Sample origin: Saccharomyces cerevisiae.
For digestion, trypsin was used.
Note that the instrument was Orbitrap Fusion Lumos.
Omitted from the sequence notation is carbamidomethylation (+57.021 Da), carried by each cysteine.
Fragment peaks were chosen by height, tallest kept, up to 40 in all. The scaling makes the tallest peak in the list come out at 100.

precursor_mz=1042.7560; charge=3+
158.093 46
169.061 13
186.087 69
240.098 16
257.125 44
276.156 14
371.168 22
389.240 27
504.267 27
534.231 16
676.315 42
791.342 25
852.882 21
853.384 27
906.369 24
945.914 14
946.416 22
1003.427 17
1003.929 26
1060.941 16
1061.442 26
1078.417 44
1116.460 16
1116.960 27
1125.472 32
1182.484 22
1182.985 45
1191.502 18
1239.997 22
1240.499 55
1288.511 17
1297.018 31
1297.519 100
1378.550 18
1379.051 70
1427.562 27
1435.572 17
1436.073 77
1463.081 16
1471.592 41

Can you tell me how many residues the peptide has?
Peptide length = 28 residues.

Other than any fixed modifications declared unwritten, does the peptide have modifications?
No.

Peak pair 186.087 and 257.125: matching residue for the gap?
A gap of 71.038 fits alanine (A), residue mass 71.037.

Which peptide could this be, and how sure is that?
NAANYNDDQDDADERDLLGDDDGDDLEK 99%

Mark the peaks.
158.093 = a2+, 169.061 = b2-NH3+, 186.087 = b2+, 240.098 = b3-NH3+, 257.125 = b3+, 276.156 = y2+, 371.168 = b4+, 389.240 = y3+, 504.267 = y4+, 534.231 = b5+, 676.315 = y6+, 791.342 = y7+, 852.882 = y15++, 853.384 = y15++ iso1, 906.369 = y8+, 945.914 = y17++, 946.416 = y17++ iso1, 1003.427 = y18++, 1003.929 = y18++ iso1, 1060.941 = y19++, 1061.442 = y19++ iso1, 1078.417 = y10+, 1116.460 = y20-NH3++, 1116.960 = y20-NH3++ iso1, 1182.484 = y21++, 1182.985 = y21++ iso1, 1191.502 = y11+, 1239.997 = y22++, 1240.499 = y22++ iso1, 1288.511 = y23-NH3++, 1297.018 = y23++, 1378.550 = y24++, 1435.572 = y25++

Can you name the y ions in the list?
y2, y3, y4, y6, y7, y8, y10, y11, y15, y17, y18, y19, y21, y22, y23, y24 and y25.